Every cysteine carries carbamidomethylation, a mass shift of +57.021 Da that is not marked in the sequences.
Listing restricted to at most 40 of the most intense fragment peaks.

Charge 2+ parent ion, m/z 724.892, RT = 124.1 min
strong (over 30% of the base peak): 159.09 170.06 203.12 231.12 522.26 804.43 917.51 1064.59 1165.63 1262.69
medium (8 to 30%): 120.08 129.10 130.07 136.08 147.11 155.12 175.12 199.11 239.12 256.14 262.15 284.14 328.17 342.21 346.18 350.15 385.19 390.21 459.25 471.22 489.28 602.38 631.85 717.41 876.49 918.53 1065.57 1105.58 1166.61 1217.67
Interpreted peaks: y8 804.43 | y10 1064.59 | y9 917.51 | y11 1165.63 | imm. W 159.09 | y12 1262.69 | imm. F 120.08 | y6 602.38 | y5 489.28 | y12++ 631.85 | b2 284.14 | y4 390.21 | y7 717.41 | b3 385.19 | a2 256.14 | internal PT 199.11 | internal PTF 346.18 | y1 175.12 | y9++ 459.25
Putative peptide: WPTFISDIVGASR [0.99]
Calculated mass: 1447.7460 Da; Matched intensity: 57%; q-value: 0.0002; Specificity: one end was not made by the enzyme; Order not fixed by the main ion series: G10-S12

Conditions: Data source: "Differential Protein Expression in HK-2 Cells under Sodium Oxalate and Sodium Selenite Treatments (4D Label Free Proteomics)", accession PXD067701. The sample was taken from Homo sapiens. Experimental condition: strain: HK-2; material: cells. The peptides result from digestion with trypsin. Acquisition: HCD on Q Exactive.